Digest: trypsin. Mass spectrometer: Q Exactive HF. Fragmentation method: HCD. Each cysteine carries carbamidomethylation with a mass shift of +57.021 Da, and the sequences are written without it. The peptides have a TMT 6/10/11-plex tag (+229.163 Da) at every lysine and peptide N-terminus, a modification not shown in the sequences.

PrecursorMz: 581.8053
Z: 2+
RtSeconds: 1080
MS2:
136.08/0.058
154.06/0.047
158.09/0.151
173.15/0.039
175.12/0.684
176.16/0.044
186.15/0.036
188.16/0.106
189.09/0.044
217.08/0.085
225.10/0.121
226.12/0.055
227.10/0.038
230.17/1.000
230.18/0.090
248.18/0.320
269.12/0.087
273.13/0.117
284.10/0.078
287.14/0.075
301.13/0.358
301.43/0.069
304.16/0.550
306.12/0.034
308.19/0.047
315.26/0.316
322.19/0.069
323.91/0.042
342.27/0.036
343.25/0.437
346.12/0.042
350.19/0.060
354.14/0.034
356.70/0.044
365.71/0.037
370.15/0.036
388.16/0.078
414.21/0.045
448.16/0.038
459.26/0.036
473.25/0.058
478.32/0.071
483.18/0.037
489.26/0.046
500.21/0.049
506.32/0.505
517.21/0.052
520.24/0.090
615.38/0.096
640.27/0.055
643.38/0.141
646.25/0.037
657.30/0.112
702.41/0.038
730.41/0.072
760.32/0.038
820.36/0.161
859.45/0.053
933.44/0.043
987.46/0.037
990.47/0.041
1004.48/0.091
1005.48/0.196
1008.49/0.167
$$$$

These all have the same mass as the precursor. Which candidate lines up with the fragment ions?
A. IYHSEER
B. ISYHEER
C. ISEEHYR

A: IYHSEER. Number of matched b and y ions: 11 for A, 7 for B and 3 for C.

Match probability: 0.99
Assignments: immonium Y = 136.08, y1-NH3 = 158.09, y1 = 175.12, internal SE-CO = 189.09, internal SE = 217.08, internal HS = 225.10, tag ion = 230.17, internal YH-CO = 273.13, y2-NH3 = 287.14, internal YH = 301.13, y2 = 304.16, a1 = 315.26, b1 = 343.25, internal SEE = 346.12, internal HSE = 354.14, b4-H2O^2 = 356.70, b4^2 = 365.71, internal YHS-H2O = 370.15, internal YHS = 388.16, a2 = 478.32, internal HSEE = 483.18, b2 = 506.32, internal YHSE = 517.21, y4 = 520.24, a3 = 615.38, y5-NH3 = 640.27, b3 = 643.38, y5 = 657.30, a4 = 702.41, b4 = 730.41, y6 = 820.36, b5 = 859.45